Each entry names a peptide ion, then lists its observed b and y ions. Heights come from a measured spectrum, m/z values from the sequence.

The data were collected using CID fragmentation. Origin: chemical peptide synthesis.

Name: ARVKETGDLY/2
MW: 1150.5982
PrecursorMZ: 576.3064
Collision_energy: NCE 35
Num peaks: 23
182.08 3 y1
228.15 8 b2
292.68 1 b5²⁺
295.17 13 y2
327.21 7 b3
343.20 2 b6²⁺
371.71 9 b7²⁺
410.19 1 y3
413.20 1 y7²⁺
429.23 56 b8²⁺
455.31 30 b4
467.21 1 y4
485.77 100 b9²⁺
568.26 8 y5
584.35 18 b5
685.40 8 b6
697.30 8 y6
742.42 9 b7
825.40 2 y7
857.45 34 b8
924.47 4 y8
970.53 7 b9
1080.57 1 y9

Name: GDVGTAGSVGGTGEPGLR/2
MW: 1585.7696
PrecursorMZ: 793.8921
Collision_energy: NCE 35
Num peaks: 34
272.12 1 b3
288.20 1 y2
329.15 1 b4
345.22 1 y3
430.19 5 b5
442.28 97 y4
501.23 13 b6
558.25 5 b7
571.32 12 y5
579.30 1 y13²⁺
628.34 25 y6
629.82 8 y14²⁺
645.28 9 b8
658.33 10 y15²⁺
729.39 11 y7
744.35 30 b9
765.38 4 y17²⁺
786.41 24 y8
801.37 1 b10
843.43 100 y9
858.40 2 b11
942.50 26 y10
959.44 6 b12
1016.46 4 b13
1029.53 16 y11
1086.55 45 y12
1145.51 60 b14
1157.59 19 y13
1242.56 1 b15
1258.64 2 y14
1299.58 1 b16
1315.66 3 y15
1412.67 6 b17
1414.73 1 y16

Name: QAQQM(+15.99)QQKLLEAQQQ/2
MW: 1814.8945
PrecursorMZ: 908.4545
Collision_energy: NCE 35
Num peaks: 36
275.14 8 y2
328.16 7 b3
403.19 9 y3
456.22 4 b4
474.23 33 y4
494.24 1 b8²⁺
543.30 1 y9²⁺
550.78 4 b9²⁺
603.26 33 b5
603.27 33 y5
607.32 4 b10²⁺
607.33 4 y10²⁺
671.84 14 b11²⁺
680.85 1 y11²⁺
707.36 16 b12²⁺
716.36 27 y6
731.31 8 b6
744.88 10 y12²⁺
771.39 49 b13²⁺
808.91 16 y13²⁺
829.44 17 y7
835.42 100 b14²⁺
844.43 16 y14²⁺
859.37 33 b7
957.54 22 y8
987.47 11 b8
1085.59 8 y9
1100.55 20 b9
1213.64 68 b10
1213.65 68 y10
1342.68 71 b11
1360.69 7 y11
1413.72 54 b12
1488.75 3 y12
1541.77 33 b13
1616.81 1 y13